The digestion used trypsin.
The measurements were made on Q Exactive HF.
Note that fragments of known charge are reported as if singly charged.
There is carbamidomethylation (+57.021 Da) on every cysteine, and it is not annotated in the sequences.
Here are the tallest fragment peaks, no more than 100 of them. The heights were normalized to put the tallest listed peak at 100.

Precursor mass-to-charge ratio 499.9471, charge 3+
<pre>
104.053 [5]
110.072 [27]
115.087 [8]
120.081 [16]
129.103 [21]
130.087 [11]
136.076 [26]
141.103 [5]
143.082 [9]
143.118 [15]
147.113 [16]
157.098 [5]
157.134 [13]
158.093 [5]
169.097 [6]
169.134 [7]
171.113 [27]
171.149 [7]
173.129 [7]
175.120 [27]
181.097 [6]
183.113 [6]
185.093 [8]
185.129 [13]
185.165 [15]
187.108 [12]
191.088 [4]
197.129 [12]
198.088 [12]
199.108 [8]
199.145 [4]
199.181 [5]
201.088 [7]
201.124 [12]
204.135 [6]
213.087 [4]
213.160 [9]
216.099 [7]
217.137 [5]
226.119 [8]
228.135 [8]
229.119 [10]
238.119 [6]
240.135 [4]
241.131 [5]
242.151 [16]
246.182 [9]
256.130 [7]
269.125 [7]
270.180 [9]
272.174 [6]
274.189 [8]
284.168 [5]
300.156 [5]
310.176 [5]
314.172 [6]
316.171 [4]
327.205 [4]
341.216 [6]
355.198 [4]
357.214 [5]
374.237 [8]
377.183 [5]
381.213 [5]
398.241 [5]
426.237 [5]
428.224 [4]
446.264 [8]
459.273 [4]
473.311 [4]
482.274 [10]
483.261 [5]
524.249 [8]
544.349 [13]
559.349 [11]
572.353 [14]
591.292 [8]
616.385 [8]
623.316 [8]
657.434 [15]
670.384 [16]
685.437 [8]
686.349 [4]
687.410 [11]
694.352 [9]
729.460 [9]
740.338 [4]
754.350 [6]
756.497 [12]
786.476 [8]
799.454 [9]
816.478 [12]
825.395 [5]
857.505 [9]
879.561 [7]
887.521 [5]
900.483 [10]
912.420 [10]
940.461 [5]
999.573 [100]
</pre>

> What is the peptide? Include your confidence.
GGTAPSAVAVQLAEVK [very strong, 99%]

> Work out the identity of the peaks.
129.103 y1-18, 130.087 y1-17, 147.113 y1, 198.088 b3-18, 216.099 b3, 246.182 y2, 269.125 b4-18, 357.214 y3-18, 446.264 y4, 524.249 b7-18, 559.349 y5, 623.316 b8-18, 670.384 y6-17, 687.410 y6, 694.352 b9-18, 786.476 y7, 857.505 y8

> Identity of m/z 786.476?
Ion: y7. m/z: 786.476. Corresponds to the last 7 residues (VQLAEVK), charge 1+.

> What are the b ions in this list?
b3.